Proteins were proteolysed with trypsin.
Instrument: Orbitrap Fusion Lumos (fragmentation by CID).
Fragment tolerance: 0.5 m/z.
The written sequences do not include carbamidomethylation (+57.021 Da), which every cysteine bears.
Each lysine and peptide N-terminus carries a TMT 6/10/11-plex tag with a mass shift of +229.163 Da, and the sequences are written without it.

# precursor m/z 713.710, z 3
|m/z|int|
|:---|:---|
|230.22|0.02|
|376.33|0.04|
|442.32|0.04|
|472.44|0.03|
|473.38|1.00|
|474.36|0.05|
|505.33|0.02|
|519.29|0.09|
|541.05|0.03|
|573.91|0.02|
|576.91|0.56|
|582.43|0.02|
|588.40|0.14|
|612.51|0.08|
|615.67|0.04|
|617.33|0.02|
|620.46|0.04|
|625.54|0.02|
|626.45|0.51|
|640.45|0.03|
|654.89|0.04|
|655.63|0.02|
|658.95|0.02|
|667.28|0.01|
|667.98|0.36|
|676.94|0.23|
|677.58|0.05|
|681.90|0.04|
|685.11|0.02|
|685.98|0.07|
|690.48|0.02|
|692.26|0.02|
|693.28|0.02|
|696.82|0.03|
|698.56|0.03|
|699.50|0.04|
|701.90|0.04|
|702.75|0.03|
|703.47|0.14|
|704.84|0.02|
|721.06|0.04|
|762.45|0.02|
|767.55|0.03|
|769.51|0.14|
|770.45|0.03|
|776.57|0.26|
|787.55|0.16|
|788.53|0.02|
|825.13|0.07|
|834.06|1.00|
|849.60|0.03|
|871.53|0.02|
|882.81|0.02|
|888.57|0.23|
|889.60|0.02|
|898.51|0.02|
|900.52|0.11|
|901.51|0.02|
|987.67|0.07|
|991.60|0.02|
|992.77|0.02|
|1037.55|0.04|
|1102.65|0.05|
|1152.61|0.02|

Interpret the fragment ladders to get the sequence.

Precursor record: m/z 713.710 | charge 3+ | neutral mass 2138.108 Da.

y ions, from the C-terminus, starting at water plus a proton (19.018):
y1 376.33: +357.31 = K(+229.16)
y2 473.38: +97.05 = P
y3 588.40: +115.02 = D
y5 787.55: +199.15 = a gap that could be A + Q
y6 888.57: +101.02 = T
y7 987.67: +99.10 = V
y8 1102.65: +114.98 = D
MH+ minus the last y ion: 1036.47 = an unresolved gap

b-ion ladder, read starting at the N-terminus, from a single proton (1.007):
b2 442.32: +441.31 = a gap that could be D + P, or L/I + V, after taking off the terminal +229.16
b4 640.45: +198.13 = a gap that could be P + T, or V + V
b5 769.51: +129.06 = E
b6 900.52: +131.01 = M
b7 1037.55: +137.03 = H
b8 1152.61: +115.06 = D

These steps get as far as [441.31][198.13]EMHDVT[199.15]DPK, leaving the gaps open.

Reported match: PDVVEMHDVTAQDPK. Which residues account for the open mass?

[TMT6plex]-PD weighs 441.243, for the gap of 441.31.
VV weighs 198.137, for the gap of 198.13.
AQ weighs 199.096, for the gap of 199.15.
The peptide's calculated mass is 2138.108 Da.

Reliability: high
Peak identities:
y2: 473.38
b13 2+: 834.06
b8 2+: 576.91
b9 2+: 626.45
b10-H2O 2+: 667.98
b12 2+: 776.57
b10 2+ or y10-H2O 2+: 676.94
y6: 888.57
y5: 787.55
y3: 588.40
b11-H2O 2+: 703.47
b5: 769.51
b6: 900.52
b7 2+: 519.29
y7: 987.67
y10 2+: 685.98
y2 isotope: 474.36
y8: 1102.65
y4-NH3: 699.50
b2: 442.32
y1: 376.33
b7: 1037.55
y9 2+: 620.46
y13 2+: 849.60
b12-H2O 2+: 767.55
b4: 640.45
y6 isotope: 889.60
y5 isotope: 788.53
b6 isotope: 901.51
b8: 1152.61